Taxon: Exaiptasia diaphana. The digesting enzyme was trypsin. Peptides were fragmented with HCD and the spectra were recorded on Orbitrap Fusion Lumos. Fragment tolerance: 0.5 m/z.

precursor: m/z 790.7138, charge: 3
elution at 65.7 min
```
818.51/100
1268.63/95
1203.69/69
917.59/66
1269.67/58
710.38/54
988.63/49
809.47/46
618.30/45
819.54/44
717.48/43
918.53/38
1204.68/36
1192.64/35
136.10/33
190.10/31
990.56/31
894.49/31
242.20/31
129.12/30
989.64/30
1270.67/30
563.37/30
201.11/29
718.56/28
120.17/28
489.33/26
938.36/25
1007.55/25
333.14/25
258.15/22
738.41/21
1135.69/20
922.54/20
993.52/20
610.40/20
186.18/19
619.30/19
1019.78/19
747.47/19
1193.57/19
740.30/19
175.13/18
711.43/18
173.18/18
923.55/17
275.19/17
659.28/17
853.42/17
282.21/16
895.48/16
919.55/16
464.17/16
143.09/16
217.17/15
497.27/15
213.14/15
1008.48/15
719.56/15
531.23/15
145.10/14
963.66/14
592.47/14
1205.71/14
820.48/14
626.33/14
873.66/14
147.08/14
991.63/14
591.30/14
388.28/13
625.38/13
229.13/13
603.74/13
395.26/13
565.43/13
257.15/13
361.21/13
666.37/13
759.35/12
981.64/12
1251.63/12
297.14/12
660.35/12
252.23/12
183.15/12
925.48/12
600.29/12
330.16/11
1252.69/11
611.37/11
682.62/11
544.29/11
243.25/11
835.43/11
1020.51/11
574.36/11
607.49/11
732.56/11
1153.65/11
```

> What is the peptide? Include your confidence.
(cam)-DC(cam)YEDLEGKPLAIVFVSSDR
ID confidence: probable, 85%
Close rivals: none of these (outside chance, 15%)

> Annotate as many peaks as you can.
{"y11": 1203.69, "y6": 710.38, "b17-H2O++": 988.63, "y7": 809.47, "y11 13C": 1204.68, "Y immonium": 136.10, "y5": 563.37, "F immonium": 120.17, "y17++": 938.36, "b2": 333.14, "y8": 922.54, "y9": 993.52, "y18++": 1019.78, "b5": 740.30, "y1": 175.13, "y6 13C": 711.43, "b1": 173.18, "b6": 853.42, "y4": 464.17, "a1": 145.10, "y16++": 873.66, "y12++": 666.37, "b6-H2O": 835.43}

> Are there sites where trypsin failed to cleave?
It has none.

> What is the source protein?
Thioredoxin domain-containing protein (A0A913Y699), residues 49 to 68.

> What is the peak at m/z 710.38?
That's y6 at m/z 710.38, in other words the last 6 residues (FVSSDR), charge 1+.